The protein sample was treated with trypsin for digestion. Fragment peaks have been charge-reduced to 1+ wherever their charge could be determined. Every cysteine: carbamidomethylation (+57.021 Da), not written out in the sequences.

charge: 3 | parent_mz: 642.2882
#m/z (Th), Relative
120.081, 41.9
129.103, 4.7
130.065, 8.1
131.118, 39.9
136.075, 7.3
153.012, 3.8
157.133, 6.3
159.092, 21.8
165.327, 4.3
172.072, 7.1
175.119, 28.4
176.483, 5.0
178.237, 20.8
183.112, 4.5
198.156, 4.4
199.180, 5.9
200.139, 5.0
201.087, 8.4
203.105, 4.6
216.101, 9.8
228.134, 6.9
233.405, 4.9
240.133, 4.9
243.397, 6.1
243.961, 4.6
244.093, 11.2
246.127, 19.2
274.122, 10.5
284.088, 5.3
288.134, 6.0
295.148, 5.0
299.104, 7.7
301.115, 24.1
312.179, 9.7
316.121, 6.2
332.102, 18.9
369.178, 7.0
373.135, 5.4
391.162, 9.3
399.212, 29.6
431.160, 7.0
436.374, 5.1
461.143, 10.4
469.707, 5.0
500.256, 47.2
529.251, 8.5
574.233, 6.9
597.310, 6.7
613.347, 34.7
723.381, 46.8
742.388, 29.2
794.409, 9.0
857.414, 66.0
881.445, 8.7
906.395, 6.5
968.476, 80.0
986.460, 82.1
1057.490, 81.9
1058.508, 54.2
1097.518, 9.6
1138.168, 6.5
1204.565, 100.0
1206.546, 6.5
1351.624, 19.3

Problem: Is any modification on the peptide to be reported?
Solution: None.

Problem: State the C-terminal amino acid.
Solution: R, arginine.

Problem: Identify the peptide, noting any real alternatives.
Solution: LCGNEFFAEDELTSHR
Estimated probability: 99%
Close rivals: none

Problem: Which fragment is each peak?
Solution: 120.081 imm F, 172.072 internal GN, 175.119 y1, 201.087 internal AE, 216.101 internal NE-CO, 244.093 internal NE, 246.127 a2, 274.122 b2, 295.148 y2-NH3, 301.115 internal GNE, 312.179 y2, 332.102 internal CGN, 391.162 internal NEF, 399.212 y3, 461.143 internal CGNE, 500.256 y4, 529.251 y9++, 574.233 b5, 613.347 y5, 742.388 y6, 857.414 y7, 906.395 y15++, 986.460 y8, 1057.490 y9, 1204.565 y10, 1351.624 y11